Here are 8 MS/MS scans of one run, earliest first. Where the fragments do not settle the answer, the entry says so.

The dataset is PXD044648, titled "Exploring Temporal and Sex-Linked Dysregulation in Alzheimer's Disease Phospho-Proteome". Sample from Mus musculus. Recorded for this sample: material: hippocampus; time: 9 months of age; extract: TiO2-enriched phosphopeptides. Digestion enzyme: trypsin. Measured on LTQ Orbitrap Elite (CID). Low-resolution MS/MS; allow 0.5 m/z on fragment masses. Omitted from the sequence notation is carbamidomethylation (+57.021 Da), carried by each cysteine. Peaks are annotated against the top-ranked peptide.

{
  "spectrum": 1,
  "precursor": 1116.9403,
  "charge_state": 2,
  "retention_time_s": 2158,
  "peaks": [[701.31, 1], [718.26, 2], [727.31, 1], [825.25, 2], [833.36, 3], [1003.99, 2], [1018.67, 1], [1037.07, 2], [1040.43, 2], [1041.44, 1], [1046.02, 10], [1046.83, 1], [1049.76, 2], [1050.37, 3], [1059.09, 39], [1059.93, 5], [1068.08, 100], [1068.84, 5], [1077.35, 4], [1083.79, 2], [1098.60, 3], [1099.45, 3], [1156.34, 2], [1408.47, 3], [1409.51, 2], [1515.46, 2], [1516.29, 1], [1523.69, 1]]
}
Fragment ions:
833.36: y7
1077.35: y9
1408.47: y12
825.25: b8
1156.34: b11
1515.46: b14
727.31: b8-H3PO4
1068.08: precursor-H3PO4²⁺
1409.51: y12 iso1
1516.29: b14 iso1
Proposed sequence: PGVTS[Phospho]TSDSEDEDDQEGEKK - unlikely / PGVTSTS[Phospho]DSEDEDDQEGEKK - unlikely / PGVT[Phospho]STSDSEDEDDQEGEKK - unlikely / PGVTST[Phospho]SDSEDEDDQEGEKK - unlikely

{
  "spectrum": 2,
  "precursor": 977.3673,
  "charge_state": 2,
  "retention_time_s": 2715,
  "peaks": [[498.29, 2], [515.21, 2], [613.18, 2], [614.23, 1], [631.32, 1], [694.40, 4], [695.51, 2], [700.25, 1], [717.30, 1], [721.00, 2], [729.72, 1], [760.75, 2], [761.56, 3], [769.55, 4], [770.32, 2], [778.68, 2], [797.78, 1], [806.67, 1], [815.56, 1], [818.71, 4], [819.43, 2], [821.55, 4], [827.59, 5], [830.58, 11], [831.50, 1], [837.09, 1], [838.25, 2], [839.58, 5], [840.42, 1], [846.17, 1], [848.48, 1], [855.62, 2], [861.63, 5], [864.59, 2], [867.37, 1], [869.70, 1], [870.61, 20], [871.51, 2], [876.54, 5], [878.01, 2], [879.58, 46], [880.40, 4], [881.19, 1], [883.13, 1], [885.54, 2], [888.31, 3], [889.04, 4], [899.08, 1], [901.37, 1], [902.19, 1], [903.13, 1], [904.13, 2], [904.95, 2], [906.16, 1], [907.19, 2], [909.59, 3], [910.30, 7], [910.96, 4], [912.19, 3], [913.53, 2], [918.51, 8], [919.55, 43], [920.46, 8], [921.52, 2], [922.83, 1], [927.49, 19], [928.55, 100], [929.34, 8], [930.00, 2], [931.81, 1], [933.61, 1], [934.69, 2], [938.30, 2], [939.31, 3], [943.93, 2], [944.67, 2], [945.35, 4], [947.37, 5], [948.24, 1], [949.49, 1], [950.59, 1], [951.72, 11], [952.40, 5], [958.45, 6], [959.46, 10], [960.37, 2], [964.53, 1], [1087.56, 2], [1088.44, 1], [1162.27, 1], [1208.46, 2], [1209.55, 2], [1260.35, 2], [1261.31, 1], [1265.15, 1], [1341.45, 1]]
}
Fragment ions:
498.29: y4
694.40: y6
876.54: y14²⁺
1260.35: b10
515.21: b5-H3PO4
928.55: precursor-H3PO4²⁺
695.51: y6 iso1
1261.31: b10 iso1
Proposed sequence: SDDS[Phospho]KSS[Phospho]S[Phospho]PEPVTHLK - possible / SDDS[Phospho]KS[Phospho]SS[Phospho]PEPVTHLK - unlikely / S[Phospho]DDSKSS[Phospho]S[Phospho]PEPVTHLK - unlikely

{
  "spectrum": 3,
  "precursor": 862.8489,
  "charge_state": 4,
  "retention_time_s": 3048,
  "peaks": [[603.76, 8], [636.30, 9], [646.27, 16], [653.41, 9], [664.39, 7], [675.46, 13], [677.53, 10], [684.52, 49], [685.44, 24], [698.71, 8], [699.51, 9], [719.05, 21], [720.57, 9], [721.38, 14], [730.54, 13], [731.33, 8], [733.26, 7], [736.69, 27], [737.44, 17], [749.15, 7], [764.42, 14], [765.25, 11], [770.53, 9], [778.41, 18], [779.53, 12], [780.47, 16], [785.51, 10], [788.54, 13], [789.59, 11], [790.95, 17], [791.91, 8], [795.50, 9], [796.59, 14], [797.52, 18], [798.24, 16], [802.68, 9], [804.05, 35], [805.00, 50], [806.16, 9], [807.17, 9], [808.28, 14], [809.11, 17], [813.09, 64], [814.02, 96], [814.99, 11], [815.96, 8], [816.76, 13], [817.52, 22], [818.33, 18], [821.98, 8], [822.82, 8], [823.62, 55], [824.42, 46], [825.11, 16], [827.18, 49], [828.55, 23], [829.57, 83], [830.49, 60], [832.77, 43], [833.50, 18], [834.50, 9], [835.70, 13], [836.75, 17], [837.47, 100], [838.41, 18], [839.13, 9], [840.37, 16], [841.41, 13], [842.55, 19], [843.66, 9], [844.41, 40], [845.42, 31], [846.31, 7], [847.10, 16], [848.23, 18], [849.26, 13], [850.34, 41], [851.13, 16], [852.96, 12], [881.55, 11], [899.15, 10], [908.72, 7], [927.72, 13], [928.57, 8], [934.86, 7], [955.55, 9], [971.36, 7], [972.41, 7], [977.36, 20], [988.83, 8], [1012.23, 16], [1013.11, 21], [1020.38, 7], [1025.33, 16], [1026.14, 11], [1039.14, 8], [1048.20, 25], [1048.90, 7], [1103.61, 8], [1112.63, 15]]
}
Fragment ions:
977.36: y9
881.55: y15²⁺
1048.20: y18²⁺
1112.63: y19²⁺
636.30: b5
Proposed sequence: VPT[Phospho]EEEDGSSLEADM[Oxidation]ECPNQRPTESSDVDK isolated at M+1 - unlikely / VPTEEEDGS[Phospho]SLEADM[Oxidation]ECPNQRPTESSDVDK isolated at M+1 - unlikely / VPTEEEDGSS[Phospho]LEADM[Oxidation]ECPNQRPTESSDVDK isolated at M+1 - unlikely

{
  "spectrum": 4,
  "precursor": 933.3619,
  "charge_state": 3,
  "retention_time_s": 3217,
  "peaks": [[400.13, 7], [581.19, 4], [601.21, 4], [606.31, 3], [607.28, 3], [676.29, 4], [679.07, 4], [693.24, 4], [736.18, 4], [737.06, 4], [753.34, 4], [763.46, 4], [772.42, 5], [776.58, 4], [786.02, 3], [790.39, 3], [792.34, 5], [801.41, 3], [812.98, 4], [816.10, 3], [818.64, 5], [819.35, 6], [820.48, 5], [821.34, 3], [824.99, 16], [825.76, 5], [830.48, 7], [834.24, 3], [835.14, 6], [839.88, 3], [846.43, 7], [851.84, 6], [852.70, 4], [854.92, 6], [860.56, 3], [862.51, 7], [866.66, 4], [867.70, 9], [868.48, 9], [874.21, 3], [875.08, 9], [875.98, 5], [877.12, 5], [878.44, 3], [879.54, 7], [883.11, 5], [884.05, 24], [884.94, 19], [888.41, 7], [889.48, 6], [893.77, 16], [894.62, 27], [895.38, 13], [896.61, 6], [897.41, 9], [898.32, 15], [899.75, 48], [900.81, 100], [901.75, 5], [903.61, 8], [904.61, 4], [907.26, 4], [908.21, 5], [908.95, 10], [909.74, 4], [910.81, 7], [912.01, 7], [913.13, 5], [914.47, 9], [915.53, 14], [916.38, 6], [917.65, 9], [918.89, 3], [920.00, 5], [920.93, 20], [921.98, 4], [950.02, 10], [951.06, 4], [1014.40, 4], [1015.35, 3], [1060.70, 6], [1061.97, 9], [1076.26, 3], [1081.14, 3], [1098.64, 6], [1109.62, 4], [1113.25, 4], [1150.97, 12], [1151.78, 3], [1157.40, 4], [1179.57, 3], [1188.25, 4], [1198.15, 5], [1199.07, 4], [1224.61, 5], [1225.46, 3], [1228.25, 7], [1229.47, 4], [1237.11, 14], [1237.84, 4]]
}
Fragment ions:
400.13: y3
581.19: y4
753.34: y6
1157.40: y9
1061.97: y18²⁺
1237.11: y21²⁺
676.29: b6
607.28: b12-H3PO4²⁺
737.06: b14-H3PO4²⁺
772.42: b15-H3PO4²⁺
894.62: b17-H3PO4²⁺
1150.97: b21-H3PO4²⁺
900.81: precursor-H3PO4³⁺
Proposed sequence: SGT[Phospho]PPRPGS[Phospho]VTNMQADECTAT[Phospho]PQR - unlikely / SGT[Phospho]PPRPGSVT[Phospho]NMQADECTAT[Phospho]PQR - unlikely / S[Phospho]GTPPRPGS[Phospho]VTNMQADECTAT[Phospho]PQR - unlikely / S[Phospho]GTPPRPGSVT[Phospho]NMQADECTAT[Phospho]PQR - unlikely

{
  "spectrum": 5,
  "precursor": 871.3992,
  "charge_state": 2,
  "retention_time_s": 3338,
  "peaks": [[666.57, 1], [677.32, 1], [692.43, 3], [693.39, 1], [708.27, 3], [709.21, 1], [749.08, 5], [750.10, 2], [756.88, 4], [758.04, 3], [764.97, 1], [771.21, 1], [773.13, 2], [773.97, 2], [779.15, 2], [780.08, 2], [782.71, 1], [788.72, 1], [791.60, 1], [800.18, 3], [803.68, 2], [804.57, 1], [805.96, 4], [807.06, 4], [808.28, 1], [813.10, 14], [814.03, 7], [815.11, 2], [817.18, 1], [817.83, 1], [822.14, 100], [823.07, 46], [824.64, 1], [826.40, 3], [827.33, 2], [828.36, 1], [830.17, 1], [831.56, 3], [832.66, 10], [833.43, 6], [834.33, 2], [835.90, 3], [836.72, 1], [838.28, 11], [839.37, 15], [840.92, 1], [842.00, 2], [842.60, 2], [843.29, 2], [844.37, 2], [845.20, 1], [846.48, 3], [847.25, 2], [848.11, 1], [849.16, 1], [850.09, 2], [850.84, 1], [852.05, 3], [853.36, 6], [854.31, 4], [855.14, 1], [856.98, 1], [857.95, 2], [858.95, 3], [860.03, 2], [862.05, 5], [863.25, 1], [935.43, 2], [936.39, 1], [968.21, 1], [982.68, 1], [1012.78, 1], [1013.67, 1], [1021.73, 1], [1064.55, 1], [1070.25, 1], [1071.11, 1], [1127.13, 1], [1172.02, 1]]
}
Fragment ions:
756.88: y11²⁺
822.14: precursor-H3PO4²⁺
Proposed sequence: LDREYEEEIHS[Phospho]LK isolated at M+1 - possible

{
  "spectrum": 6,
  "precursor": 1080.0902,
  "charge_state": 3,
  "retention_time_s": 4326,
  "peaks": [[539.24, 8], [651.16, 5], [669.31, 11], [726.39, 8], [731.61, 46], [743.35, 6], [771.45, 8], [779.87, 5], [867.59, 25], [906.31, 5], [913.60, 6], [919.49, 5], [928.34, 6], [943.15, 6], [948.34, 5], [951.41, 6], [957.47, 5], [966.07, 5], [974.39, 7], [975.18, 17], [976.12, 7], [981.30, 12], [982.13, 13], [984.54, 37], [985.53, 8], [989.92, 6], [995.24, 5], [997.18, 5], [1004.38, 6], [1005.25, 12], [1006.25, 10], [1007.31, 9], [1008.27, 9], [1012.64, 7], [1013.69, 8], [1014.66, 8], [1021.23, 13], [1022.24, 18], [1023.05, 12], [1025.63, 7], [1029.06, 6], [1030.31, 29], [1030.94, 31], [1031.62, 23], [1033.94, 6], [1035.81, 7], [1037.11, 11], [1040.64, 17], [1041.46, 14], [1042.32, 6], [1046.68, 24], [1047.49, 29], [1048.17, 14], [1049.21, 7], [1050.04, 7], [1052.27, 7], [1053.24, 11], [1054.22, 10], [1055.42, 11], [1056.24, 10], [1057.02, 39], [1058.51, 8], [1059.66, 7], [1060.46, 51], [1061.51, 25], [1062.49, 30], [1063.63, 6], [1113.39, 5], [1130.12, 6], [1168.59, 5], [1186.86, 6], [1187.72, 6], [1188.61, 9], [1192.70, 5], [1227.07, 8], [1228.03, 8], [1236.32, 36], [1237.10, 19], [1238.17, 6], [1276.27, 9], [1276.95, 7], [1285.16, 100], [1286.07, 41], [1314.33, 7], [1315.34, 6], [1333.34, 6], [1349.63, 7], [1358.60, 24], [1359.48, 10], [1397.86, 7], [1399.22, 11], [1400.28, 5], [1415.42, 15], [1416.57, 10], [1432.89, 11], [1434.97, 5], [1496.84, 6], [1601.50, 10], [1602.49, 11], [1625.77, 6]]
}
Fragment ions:
743.35: y7
1285.16: y23²⁺
1358.60: y24²⁺
669.31: b5
966.07: y18-H3PO4²⁺
1236.32: y22²⁺ or y23-H3PO4²⁺
1432.89: b25²⁺ or y13
1047.49: precursor-H3PO4³⁺
Proposed sequence: MNEFFPVDDNNEGT[Phospho]DADMKEDSEGPEPK isolated at M+1 - possible / MNEFFPVDDNNEGTDADMKEDS[Phospho]EGPEPK isolated at M+1 - unlikely

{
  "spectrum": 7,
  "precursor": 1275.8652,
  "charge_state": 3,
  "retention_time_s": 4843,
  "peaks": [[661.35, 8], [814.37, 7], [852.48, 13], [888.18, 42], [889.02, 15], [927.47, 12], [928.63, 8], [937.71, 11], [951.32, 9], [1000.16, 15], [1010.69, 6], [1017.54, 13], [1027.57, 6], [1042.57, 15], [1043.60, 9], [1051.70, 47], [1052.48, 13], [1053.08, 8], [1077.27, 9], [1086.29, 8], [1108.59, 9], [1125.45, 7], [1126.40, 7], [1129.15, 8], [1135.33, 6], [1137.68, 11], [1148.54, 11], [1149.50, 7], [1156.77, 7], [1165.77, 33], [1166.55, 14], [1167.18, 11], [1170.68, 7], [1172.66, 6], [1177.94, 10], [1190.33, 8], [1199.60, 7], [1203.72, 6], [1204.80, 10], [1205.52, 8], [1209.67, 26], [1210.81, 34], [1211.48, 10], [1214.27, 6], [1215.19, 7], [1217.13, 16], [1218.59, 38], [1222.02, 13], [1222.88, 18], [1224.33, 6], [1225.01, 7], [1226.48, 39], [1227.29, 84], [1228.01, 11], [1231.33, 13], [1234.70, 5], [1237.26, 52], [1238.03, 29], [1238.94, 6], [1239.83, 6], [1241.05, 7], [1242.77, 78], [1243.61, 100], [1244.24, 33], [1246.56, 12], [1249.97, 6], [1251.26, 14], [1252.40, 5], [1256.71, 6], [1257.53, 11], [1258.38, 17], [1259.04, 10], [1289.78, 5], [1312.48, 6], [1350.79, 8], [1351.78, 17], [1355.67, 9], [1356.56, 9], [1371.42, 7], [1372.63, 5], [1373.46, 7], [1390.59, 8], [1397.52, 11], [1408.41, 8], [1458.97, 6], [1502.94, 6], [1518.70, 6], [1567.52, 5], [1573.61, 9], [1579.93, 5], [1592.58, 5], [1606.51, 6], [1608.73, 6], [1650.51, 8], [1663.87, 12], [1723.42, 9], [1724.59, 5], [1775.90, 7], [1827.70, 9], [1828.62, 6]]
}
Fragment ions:
814.37: y7
927.47: y8
1042.57: y9
852.48: y15²⁺
888.18: y16²⁺
937.71: y17²⁺
1051.70: y19²⁺
1108.59: y20²⁺
1165.77: y22²⁺
1222.02: y23²⁺
1257.53: y24²⁺
1350.79: y26²⁺
1408.41: y27²⁺
1125.45: b10
1227.29: b24²⁺
1397.52: b14-H3PO4
1592.58: b16-NH3
1218.59: b24-H2O²⁺
1242.77: precursor-H3PO4³⁺
928.63: y8 iso1
1043.60: y9 iso1
Proposed sequence: GPQQDS[Phospho]DSDDGEALGGNPMVAGFQDDVDIEDQTHGK isolated at M+1 - possible / GPQQDSDS[Phospho]DDGEALGGNPMVAGFQDDVDIEDQTHGK isolated at M+1 - possible

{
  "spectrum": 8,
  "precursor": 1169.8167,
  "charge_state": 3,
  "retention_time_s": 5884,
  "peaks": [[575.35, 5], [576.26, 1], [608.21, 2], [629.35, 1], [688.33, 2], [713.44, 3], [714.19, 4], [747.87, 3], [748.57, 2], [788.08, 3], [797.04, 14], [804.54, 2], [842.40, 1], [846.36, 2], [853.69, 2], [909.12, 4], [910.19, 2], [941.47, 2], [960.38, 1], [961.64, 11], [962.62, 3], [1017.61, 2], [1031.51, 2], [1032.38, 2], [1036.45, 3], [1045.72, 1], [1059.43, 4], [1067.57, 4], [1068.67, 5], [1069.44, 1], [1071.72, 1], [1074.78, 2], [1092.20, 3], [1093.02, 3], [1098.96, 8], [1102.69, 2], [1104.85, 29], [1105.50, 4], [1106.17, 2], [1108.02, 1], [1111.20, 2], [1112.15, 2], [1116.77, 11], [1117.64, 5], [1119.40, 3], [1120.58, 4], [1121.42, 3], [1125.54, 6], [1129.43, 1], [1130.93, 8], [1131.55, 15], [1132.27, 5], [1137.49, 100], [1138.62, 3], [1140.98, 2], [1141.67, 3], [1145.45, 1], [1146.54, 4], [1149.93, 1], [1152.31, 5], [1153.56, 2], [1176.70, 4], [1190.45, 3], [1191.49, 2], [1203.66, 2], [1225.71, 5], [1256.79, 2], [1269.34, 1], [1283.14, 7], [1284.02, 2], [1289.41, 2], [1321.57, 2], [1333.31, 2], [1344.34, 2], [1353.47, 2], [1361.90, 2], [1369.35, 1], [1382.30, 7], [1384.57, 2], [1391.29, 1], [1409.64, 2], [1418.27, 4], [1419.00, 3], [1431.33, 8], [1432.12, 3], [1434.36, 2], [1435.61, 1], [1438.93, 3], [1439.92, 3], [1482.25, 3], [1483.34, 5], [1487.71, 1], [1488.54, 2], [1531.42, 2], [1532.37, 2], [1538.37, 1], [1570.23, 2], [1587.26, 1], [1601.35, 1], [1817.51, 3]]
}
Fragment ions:
575.35: y5
1059.43: y9
713.44: y12²⁺
797.04: y13²⁺
961.64: y16²⁺
1116.77: y18²⁺
1225.71: y20²⁺
1283.14: y21²⁺
1431.33: y23²⁺
747.87: y13-H3PO4²⁺
1067.57: y18-H3PO4²⁺
1382.30: y23-H3PO4²⁺
1438.93: y24-H3PO4²⁺
1482.25: y25-H3PO4²⁺
1418.27: b24-H3PO4²⁺
1137.49: precursor-H3PO4³⁺
576.26: y5 iso1
Proposed sequence: STEESLS[Phospho]EDAFT[Phospho]ESELS[Phospho]PIREELLSSEPR - likely / STEESLS[Phospho]EDAFTES[Phospho]ELS[Phospho]PIREELLSSEPR - unlikely